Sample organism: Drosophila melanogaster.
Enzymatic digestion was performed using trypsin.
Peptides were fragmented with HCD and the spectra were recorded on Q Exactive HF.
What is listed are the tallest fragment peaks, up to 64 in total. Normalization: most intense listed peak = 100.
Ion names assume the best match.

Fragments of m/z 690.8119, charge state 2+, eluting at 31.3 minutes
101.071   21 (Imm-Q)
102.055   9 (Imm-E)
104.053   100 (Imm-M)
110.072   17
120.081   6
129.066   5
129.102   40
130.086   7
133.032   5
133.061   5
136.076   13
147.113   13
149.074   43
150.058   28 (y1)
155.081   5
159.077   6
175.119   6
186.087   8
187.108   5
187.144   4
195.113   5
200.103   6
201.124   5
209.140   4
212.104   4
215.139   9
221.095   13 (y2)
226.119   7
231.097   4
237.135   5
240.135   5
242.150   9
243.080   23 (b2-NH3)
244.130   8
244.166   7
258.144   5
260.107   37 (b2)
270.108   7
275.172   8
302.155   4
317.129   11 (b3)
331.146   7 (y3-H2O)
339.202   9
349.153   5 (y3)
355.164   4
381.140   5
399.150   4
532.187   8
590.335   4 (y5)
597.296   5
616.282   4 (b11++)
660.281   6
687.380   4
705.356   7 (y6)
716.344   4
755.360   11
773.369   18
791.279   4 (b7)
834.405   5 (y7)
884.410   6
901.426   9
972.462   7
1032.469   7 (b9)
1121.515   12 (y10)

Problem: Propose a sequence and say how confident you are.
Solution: MQGTEEDKIQAM [99%]

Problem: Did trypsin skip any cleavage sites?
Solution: The chain stayed uncut after K8, which makes 1.

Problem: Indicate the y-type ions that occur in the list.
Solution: y1, y2, y3, y5, y6, y7 and y10.